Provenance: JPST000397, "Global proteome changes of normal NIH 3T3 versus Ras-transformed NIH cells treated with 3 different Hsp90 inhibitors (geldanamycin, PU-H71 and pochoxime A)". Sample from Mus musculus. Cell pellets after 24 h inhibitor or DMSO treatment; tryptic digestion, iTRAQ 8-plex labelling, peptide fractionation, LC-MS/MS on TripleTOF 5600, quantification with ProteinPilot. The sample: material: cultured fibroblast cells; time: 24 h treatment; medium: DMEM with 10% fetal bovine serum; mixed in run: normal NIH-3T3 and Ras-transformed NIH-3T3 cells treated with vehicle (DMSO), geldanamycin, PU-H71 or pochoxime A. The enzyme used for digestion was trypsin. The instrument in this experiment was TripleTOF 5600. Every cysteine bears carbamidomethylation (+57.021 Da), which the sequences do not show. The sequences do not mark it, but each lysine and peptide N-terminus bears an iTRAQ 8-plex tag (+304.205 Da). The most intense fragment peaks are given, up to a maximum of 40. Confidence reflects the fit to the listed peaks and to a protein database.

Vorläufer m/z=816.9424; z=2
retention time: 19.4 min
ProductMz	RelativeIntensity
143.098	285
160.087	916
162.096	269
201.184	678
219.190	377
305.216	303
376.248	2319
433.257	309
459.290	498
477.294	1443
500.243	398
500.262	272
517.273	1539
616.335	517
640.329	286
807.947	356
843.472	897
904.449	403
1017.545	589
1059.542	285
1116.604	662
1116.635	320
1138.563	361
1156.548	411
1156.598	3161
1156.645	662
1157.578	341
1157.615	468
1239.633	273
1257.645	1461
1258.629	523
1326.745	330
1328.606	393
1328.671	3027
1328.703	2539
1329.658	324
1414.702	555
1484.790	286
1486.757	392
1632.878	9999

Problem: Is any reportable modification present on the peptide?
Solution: No.

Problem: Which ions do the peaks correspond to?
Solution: 1632.878 = prec, 1156.598 = y(11), 376.248 = b(1), 517.273 = y(5), 1257.645 = y(12), 477.294 = b(2), 843.472 = y(8), 1017.545 = b(7), 616.335 = y(6), 459.290 = b(2)-H2O, 500.243 = y(5)-NH3, 1138.563 = y(11)-H2O, 807.947 = prec-H2O(2+), 1116.635 = b(8), 640.329 = internal PSENLV, 1059.542 = y(10), 1239.633 = y(12)-H2O

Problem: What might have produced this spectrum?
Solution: ATPSENLVPSSAR, probability 99%

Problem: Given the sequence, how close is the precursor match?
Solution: The expected m/z is 816.9466, making the error -5.1 ppm.

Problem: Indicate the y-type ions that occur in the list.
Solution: y5, y6, y8, y10, y11 and y12.